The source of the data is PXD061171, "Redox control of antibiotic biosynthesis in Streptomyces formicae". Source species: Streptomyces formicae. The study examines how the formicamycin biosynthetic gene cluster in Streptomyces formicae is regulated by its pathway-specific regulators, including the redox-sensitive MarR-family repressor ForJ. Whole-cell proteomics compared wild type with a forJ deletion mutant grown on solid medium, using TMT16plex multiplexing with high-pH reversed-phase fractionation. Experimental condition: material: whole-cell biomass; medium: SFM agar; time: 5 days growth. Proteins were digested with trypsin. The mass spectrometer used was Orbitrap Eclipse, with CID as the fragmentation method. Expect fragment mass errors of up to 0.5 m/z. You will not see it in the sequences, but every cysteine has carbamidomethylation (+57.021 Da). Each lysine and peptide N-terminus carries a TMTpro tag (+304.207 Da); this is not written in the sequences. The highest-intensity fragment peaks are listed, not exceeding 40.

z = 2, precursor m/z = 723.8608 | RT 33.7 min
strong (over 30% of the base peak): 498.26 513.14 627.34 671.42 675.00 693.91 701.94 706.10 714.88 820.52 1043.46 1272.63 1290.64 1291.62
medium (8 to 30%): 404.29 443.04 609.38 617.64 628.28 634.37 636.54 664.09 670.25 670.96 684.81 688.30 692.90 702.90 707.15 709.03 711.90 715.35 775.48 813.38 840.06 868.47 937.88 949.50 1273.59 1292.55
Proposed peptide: VTEADEHADR - firm, 99%
PTMs: only the fixed ones; Explained intensity: 38%; Bond coverage: 5 of 9; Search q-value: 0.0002; Source protein: MucB/RseB N-terminal domain-containing protein (KY5_4729, A0A291QE18); Order not shown by the fragments: T2-E3, A4-D5, H7-D9
Fragment assignments: {"b5": 820.52, "y5": 627.34, "prec-18^2": 714.88, "b9": 1272.63, "y9": 1043.46, "y4": 498.26, "b6": 949.50, "b1": 404.29, "b3": 634.37, "y7": 813.38, "b9 isotope": 1273.59, "y5 isotope": 628.28, "y5-18": 609.38}